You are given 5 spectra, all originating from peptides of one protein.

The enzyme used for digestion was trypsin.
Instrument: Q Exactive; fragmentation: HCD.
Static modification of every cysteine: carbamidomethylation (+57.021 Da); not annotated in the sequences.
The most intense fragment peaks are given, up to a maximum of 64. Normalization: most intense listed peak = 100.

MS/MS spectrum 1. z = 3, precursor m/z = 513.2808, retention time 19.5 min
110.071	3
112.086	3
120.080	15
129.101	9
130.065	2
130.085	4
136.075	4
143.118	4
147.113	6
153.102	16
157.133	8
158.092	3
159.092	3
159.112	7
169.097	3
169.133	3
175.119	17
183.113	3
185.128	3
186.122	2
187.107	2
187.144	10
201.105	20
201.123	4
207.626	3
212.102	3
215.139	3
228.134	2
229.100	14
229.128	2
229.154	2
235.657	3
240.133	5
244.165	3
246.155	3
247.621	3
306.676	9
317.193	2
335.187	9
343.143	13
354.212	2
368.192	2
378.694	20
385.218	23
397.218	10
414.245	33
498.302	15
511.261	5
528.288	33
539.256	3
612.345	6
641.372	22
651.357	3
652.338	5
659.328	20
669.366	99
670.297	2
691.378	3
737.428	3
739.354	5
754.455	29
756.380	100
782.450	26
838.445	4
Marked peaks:
ion	m/z
y7	756.38
b6	669.37
y4	414.25
y5	528.29
a7	754.46
b7	782.45
b3	385.22
a6	641.37
y6	659.33
PM-CO internal	201.11
y7++	378.69
y1	175.12
b4	498.30
PM internal	229.10
PMN internal	343.14
y4-NH3	397.22
b5++	306.68
b6++	335.19
b5	612.35
y5-NH3	511.26
b6-NH3	652.34
y7-NH3	739.35
PAA internal	240.13
imm R-NH3	112.09
y1-NH3	158.09
y2	246.16
b6-H2O	651.36
NP internal	212.10
y4++	207.63
PA internal	169.10
b3-NH3	368.19
IN internal	228.13
y3	317.19
y2-NH3	229.13
Sequence: RLDINGLPMNPAAR - very strong, 99%

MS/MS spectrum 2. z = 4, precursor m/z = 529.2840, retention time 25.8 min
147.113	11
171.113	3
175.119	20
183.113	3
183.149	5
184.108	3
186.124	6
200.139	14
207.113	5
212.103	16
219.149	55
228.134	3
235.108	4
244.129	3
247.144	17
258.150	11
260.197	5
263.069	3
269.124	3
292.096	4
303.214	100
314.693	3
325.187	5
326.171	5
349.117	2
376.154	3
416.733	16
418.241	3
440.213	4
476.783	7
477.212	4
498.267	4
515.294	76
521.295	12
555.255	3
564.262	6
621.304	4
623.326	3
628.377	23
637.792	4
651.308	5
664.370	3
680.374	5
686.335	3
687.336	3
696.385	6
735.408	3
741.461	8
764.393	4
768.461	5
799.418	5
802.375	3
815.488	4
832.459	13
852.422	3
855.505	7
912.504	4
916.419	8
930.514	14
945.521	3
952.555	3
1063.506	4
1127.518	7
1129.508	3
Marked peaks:
ion	m/z
y2	303.21
y4	515.29
a2	219.15
y5	628.38
y1	175.12
b2	247.14
PN internal	212.10
NI-CO internal	200.14
y4++	258.15
y6	741.46
y7	855.51
y8++	476.78
GK internal	186.12
y13++	696.39
FS-CO internal	207.11
PNI internal	325.19
PLD internal	326.17
FS internal	235.11
y4-NH3	498.27
PLDGG internal	440.21
b13-H2O++	621.30
SGM(+15.99) internal	292.10
b14++	687.34
y5++	314.69
DK internal	244.13
NI internal	228.13
y8	952.56
GPN internal	269.12
PN-CO internal	184.11
y18+++	623.33
y3	418.24
SGM(+15.99)G internal	349.12
Sequence: VFSGM(+15.99)GKPLDGGPNIIPDKR - very strong, 99%

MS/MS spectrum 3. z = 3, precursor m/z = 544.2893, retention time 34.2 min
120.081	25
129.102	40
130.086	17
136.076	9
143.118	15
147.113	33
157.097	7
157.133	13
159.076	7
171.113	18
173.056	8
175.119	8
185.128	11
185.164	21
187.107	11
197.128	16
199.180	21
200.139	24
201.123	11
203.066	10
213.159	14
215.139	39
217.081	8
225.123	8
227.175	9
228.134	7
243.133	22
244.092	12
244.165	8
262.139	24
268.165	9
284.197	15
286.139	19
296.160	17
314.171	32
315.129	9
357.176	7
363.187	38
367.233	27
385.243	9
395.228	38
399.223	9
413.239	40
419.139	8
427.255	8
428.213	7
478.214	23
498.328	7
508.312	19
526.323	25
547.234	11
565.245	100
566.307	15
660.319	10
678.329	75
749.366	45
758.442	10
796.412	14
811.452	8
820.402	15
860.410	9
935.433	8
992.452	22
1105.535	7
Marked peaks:
ion	m/z
y5	565.25
y6	678.33
y7	749.37
y1-H2O	129.10
b4	413.24
a2	215.14
b4-H2O	395.23
y3	363.19
y1	147.11
b3	314.17
b5	526.32
y2	262.14
y4	478.21
y10	992.45
b2	243.13
VI-CO internal	185.16
IL-CO internal	199.18
LGD internal	286.14
b5-H2O	508.31
AV internal	171.11
b3-H2O	296.16
y1-NH3	130.09
AV-CO internal	143.12
y8	820.40
LAV internal	284.20
VI internal	213.16
LA-CO internal	157.13
GDA internal	244.09
LA internal	185.13
LS internal	201.12
y5-H2O	547.23
y6-H2O	660.32
SD internal	203.07
IL internal	227.18
GDAA internal	315.13
ILGD internal	399.22
a4	385.24
GD internal	173.06
y9	935.43
DT internal	217.08
b2-H2O	225.12
SDTD internal	419.14
b8	811.45
LGDA internal	357.18
y11	1105.54
a5	498.33
Sequence: ELAVILGDAALSDTDK - very strong, 99%

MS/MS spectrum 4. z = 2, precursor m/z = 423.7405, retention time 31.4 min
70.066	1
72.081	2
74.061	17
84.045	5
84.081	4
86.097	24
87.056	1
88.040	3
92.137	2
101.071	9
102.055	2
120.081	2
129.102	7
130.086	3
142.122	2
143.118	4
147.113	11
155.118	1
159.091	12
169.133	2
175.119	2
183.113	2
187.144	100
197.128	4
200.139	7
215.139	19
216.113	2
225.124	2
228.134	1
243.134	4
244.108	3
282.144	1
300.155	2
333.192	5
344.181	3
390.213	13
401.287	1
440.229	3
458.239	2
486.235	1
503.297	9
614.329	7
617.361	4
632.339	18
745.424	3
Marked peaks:
ion	m/z
a2	187.14
imm L/I	86.10
b2	215.14
y5	632.34
a1	74.06
y3	390.21
imm W	159.09
y1	147.11
y4	503.30
y1-H2O	129.10
y5-H2O	614.33
y2	333.19
imm E-H2O	84.05
imm K-NH3	84.08
LE internal	243.13
b2-H2O	197.13
y6	745.42
y1-NH3	130.09
GW internal	244.11
b3	344.18
EIG internal	300.16
GW-CO internal	216.11
imm E	102.06
LE-H2O internal	225.12
EIG-H2O internal	282.14
EIGW internal	486.24
Sequence: TLEIGWK - very strong, 99%

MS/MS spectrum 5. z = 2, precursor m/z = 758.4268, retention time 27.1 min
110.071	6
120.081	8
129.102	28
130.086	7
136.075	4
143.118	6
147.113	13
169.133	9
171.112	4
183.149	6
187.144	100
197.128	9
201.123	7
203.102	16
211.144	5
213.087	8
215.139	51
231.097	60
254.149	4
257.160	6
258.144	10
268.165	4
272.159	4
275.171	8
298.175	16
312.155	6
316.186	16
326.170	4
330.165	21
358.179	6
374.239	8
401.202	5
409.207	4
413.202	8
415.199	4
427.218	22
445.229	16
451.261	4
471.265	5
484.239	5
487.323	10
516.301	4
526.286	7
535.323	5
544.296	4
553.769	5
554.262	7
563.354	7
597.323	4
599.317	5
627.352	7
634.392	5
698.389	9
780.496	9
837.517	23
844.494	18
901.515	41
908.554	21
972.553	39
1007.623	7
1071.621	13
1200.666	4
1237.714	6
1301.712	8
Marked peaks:
ion	m/z
a2	187.14
TE internal	231.10
b2	215.14
y8	901.52
y9	972.55
y1-H2O	129.10
y8-CH4SO	837.52
b4-H2O	427.22
y9-CH4SO	908.55
TEV internal	330.17
y7	844.49
b3	316.19
b4	445.23
TE-CO internal	203.10
b3-H2O	298.18
y1	147.11
y10	1071.62
y2-NH3	258.14
y4	487.32
y7-CH4SO	780.50
PLM(+15.99)LVQ internal	698.39
b2-H2O	197.13
y2	275.17
TE-H2O internal	213.09
y12	1301.71
y3	374.24
y1-NH3	130.09
y10-CH4SO	1007.62
b5-H2O	526.29
y2-H2O	257.16
PL-CO internal	183.15
y12-CH4SO	1237.71
PLM(+15.99) internal	358.18
TEV-H2O internal	312.16
VA-CO internal	143.12
TEVA internal	401.20
PL internal	211.14
PLM(+15.99)L internal	471.27
b6-H2O	597.32
y8++	451.26
GPLM(+15.99) internal	415.20
GPL internal	268.17
a5	516.30
b5	544.30
VA internal	171.11
y11	1200.67
Sequence: TITEVAGPLM(+15.99)LVQK - very strong, 99%

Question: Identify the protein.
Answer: V-type ATP synthase beta chain (atpB, A3DHP1, Acetivibrio thermocellus).

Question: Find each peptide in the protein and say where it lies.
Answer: TITEVAGPLMLVQK (7-20), VFSGMGKPLDGGPNIIPDKR (89-108), RLDINGLPMNPAAR (108-121), ELAVILGDAALSDTDK (384-399), TLEIGWK (426-432).

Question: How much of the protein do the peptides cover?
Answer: In residues: 70 of 460, or 15%.